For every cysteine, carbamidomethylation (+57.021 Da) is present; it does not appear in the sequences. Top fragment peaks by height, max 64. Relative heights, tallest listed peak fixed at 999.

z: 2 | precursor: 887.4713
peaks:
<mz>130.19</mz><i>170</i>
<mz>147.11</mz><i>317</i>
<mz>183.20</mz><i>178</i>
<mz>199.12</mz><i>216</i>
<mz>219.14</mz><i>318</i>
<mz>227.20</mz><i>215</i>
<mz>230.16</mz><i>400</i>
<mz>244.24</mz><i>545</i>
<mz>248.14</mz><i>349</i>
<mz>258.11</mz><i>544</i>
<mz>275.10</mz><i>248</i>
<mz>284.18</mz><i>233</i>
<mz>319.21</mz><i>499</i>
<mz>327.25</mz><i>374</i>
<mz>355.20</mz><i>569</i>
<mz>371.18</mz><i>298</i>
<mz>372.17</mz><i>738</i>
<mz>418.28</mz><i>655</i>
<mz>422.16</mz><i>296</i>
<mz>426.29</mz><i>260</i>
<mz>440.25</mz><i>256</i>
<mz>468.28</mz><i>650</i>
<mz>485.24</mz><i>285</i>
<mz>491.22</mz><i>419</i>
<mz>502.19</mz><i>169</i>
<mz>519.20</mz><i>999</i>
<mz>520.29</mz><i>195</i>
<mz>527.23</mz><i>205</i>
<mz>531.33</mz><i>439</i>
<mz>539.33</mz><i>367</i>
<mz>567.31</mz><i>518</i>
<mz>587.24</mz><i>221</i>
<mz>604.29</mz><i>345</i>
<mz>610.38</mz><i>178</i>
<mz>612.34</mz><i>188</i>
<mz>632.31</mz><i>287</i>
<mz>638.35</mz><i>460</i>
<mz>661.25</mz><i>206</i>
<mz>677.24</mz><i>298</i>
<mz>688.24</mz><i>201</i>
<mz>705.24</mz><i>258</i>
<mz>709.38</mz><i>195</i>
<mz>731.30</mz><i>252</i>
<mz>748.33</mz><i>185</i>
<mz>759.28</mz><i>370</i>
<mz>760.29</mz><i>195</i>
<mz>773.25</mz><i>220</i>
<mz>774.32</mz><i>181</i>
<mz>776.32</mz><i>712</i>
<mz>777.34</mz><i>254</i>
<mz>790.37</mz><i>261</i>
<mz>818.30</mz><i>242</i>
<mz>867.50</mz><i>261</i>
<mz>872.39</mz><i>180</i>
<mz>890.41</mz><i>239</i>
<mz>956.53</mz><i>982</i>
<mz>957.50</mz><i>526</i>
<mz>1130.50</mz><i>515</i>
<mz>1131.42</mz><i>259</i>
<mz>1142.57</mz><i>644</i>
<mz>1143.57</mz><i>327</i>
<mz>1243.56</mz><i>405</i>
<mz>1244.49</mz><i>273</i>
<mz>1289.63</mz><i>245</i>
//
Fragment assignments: y1 +K = 147.11 | y2 +T = 248.14 | y3 +A = 319.21 | y4 +V = 418.28 | y5 +I = 531.33 | y10 = 956.53 | y11 +W = 1142.57 | y12 +F = 1289.63 | b3 +IPC = 371.18 | b4 +N = 485.24 | b5 +F = 632.31 | b6 +W = 818.30 | b10 = 1130.50 | b11 +I = 1243.56 | y9-18 = 867.50 | b7-17 = 872.39 | a2 = 183.20 | a5 = 604.29 | a6 = 790.37 | y10 iso1 = 957.50 | b10 iso1 = 1131.42 | y11 iso1 = 1143.57 | b11 iso1 = 1244.49
Hits:
#1 IPCNFWAPSGIIVATK - 99%
Modified residues: only the fixed ones | Formula: C83H128N20O21S | Precursor mass error: -0.2 ppm | Share of listed intensity explained: 39% | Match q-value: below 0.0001 | Residues whose order the peaks leave open: I1-C3, A7-G10

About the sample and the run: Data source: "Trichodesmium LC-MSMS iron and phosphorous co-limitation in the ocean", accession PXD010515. The biological material was derived from Trichodesmium erythraeum IMS101. The sample: strain: IMS101. Enzymatic digestion was performed using trypsin. Acquisition was done on Orbitrap Fusion. The fragment scans are low resolution (about ±0.5 m/z).